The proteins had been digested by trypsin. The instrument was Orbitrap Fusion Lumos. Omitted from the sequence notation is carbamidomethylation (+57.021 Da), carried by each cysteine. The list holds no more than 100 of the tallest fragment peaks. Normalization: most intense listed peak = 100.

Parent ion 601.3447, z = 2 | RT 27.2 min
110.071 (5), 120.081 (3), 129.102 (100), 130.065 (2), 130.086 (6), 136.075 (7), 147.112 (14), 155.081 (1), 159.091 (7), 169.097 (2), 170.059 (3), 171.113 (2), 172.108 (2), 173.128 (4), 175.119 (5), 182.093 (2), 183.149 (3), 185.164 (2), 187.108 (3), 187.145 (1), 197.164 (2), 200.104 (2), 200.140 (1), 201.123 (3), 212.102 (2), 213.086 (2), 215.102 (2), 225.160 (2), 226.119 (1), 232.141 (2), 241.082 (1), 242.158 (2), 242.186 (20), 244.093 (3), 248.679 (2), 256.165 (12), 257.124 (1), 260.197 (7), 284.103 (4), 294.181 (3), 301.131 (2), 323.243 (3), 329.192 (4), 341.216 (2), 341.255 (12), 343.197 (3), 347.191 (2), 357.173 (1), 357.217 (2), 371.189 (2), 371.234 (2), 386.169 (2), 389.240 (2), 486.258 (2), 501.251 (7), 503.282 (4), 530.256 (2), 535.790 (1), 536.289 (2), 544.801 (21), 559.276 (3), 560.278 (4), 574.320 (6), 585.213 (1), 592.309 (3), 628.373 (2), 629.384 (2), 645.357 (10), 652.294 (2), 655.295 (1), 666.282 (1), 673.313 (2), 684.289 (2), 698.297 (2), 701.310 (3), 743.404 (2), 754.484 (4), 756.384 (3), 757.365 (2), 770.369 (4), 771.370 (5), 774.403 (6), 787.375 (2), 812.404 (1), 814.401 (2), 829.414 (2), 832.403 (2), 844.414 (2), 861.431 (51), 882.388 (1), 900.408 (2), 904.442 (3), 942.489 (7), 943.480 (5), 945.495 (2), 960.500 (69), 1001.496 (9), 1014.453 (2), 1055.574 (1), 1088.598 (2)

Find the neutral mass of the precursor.
The calculation (m/z − 1.00728) × 2 returns 1200.675 Da.

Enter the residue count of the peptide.
Number of residues: 11.

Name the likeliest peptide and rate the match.
IKVSEAANELK
Certainty: confident

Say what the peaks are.
129.102: y1-H2O; 130.086: y1-NH3; 147.112: y1; 169.097: internal-VS-H2O; 187.108: internal-VS; 225.160: b2-NH3; 242.186: b2; 244.093: internal-NE; 257.124: internal-AAN; 260.197: y2; 323.243: b3-H2O; 341.255: b3; 386.169: internal-EAAN; 389.240: y3; 486.258: y4-NH3; 503.282: y4; 536.289: y10-NH3(2+); 544.801: y10(2+); 574.320: y5; 628.373: b6; 645.357: y6; 756.384: y7-H2O; 774.403: y7; 861.431: y8; 942.489: b9; 943.480: y9-NH3; 960.500: y9; 1055.574: b10; 1088.598: y10

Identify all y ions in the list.
y1, y2, y3, y4, y5, y6, y7, y8, y9 and y10.

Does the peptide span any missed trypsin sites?
Uncut after K2; total 1.